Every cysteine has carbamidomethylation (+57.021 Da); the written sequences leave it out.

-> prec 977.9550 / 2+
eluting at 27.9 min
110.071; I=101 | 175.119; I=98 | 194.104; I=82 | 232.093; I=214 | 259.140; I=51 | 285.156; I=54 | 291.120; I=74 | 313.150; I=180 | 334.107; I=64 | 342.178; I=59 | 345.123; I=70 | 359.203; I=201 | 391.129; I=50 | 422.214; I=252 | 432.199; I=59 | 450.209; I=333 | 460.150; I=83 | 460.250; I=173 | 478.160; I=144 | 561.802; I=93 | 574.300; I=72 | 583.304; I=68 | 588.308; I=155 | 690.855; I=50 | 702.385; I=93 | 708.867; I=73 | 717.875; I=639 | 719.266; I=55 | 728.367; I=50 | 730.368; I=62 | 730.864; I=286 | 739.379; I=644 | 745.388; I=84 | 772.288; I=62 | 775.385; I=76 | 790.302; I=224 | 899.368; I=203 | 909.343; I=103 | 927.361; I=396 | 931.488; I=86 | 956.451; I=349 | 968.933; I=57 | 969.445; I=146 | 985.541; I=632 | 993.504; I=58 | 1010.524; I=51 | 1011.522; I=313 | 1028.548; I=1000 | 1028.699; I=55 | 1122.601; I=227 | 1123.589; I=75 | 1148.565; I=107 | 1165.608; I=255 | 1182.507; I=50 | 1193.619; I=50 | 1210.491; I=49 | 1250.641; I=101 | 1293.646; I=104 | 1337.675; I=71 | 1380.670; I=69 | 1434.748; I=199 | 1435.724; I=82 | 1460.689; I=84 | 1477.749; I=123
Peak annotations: 110.07 -> imm(H); 175.12 -> y1; 232.09 -> b3; 313.15 -> int PSGA; 334.11 -> int SMD; 342.18 -> y3-NH3; 345.12 -> b4-H2O; 359.20 -> y3; 391.13 -> int GSMD; 450.21 -> int PSGAH; 460.15 -> b5-H2O; 460.25 -> y4; 478.16 -> b5; 574.30 -> y10-H2O++; 583.30 -> y10++; 588.31 -> y5; 690.86 -> y13++; 719.27 -> b8; 728.37 -> y6-NH3; 730.37 -> y14-H2O++; 730.86 -> y14-NH3++; 739.38 -> y14++; 745.39 -> y6; 772.29 -> b9-H2O; 790.30 -> b9; 899.37 -> a10; 909.34 -> b10-H2O; 927.36 -> b10; 931.49 -> y8; 969.45 -> parent-NH3++; 1011.52 -> y9-NH3; 1028.55 -> y9; 1165.61 -> y10; 1477.75 -> y14
Ranked matches:
* SGSMDPSGAHPSVR(+0.98)QTPSR (confidence 50%)
* SGSMDPSGAHPSVRQ(+0.98)TPSR (confidence 45%)
The site of the modification is ambiguous.
Source protein: KH domain-containing, RNA-binding, signal transduction-associated protein 1 (KHDRBS1, Q07666); Residues: 18-36; Measured neutral mass: 1953.895 Da

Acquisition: The sample was obtained from Homo sapiens. The sample: clinical group: histologically normal; time: adult; material: retina; extract: basic reversed-phase peptide fractionation; method: basic reversed-phase fractionation, LTQ Orbitrap Elite; fraction: 20. Protease used: trypsin. The fragmentation method was HCD.